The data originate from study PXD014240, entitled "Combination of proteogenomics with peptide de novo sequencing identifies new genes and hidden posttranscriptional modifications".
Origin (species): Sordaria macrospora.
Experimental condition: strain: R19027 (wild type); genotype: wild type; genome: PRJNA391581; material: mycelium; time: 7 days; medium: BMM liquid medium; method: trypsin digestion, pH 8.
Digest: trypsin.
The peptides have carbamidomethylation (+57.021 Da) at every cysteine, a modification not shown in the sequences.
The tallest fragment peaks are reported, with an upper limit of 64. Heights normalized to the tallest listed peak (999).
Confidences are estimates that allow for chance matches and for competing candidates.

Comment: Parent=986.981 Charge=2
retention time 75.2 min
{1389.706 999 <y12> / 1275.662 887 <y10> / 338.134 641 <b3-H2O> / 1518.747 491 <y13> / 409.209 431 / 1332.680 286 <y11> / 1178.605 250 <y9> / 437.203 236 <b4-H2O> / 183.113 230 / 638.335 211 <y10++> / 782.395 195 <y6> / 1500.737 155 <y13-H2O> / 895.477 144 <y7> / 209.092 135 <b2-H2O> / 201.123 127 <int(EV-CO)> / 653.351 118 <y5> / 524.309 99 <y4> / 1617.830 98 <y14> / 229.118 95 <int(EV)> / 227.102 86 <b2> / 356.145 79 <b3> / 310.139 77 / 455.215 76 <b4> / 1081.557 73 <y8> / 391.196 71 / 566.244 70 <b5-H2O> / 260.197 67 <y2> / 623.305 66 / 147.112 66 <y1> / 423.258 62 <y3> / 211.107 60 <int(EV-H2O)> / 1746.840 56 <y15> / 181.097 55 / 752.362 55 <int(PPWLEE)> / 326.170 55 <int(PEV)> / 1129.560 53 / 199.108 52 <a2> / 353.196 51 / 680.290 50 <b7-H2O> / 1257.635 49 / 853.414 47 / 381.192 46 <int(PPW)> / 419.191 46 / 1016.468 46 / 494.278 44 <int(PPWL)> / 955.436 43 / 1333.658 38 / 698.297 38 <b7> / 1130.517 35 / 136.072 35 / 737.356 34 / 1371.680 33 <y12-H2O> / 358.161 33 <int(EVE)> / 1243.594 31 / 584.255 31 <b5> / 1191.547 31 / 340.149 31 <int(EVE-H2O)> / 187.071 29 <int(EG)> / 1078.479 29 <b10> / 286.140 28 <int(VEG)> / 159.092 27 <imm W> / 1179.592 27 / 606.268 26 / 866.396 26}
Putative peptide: EPEVEGGPPWLEETYLK, confident
Chemical formula: C91H133N19O30; Intensity explained: 81%; Source protein: Histidine kinase group protein (SMACR_02891, A0A8S8ZH53); Neutral mass: 1971.947 Da